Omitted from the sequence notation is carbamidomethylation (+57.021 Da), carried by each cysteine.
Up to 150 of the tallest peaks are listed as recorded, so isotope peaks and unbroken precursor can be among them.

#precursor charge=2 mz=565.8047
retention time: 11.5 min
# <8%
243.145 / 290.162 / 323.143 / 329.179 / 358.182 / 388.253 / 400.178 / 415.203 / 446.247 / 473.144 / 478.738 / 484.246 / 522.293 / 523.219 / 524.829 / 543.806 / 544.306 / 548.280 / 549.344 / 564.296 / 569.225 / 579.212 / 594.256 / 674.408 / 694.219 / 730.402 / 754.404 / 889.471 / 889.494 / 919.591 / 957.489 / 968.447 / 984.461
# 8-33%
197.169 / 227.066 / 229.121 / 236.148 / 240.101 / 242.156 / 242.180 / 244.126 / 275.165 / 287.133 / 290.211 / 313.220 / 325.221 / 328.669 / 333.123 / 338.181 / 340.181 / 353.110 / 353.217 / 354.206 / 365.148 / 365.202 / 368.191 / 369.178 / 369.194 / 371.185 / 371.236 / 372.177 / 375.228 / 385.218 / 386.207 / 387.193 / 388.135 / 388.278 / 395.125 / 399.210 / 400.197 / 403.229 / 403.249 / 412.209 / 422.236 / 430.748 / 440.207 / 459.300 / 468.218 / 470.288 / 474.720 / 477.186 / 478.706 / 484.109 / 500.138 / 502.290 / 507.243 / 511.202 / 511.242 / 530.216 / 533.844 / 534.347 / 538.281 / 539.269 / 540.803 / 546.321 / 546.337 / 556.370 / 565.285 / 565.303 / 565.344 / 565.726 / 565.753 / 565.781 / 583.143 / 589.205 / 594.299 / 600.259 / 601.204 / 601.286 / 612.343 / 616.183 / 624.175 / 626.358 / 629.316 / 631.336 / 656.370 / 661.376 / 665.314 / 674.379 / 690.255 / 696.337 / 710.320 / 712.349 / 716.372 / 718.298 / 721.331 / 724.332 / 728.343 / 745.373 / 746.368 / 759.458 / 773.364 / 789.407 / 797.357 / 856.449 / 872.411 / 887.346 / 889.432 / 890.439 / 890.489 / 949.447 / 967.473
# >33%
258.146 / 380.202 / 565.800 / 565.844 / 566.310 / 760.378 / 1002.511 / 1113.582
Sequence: KIEEEVQQK (99%)
Mods: none; Calculated mass: 1129.5979 Da; Precursor error: -2.7 ppm; Cleavages seen: 7 of 8; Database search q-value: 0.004; Observed mass: 1129.595 Da; Stretches of unproven order: Q8-K9
Annotation:
- 258.146: y2-NH3
- 353.217: b3-H2O
- 354.206: b3-NH3
- 371.236: b3
- 372.177: y6-NH3^2
- 385.218: y3-H2O
- 386.207: y3-NH3
- 388.135: internal-EEE
- 403.229: y3
- 484.246: b8-NH3^2
- 502.290: y4
- 629.316: b5
- 631.336: y5
- 760.378: y6
- 856.449: b7
- 872.411: y7-NH3
- 889.432: y7
- 967.473: b8-NH3
- 1002.511: y8

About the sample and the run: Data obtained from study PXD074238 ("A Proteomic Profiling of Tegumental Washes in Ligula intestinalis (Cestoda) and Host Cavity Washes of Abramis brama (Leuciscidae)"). Recorded for this sample: extract: PBS wash with protease inhibitors. Digested with trypsin. The peptides were measured on timsTOF Pro.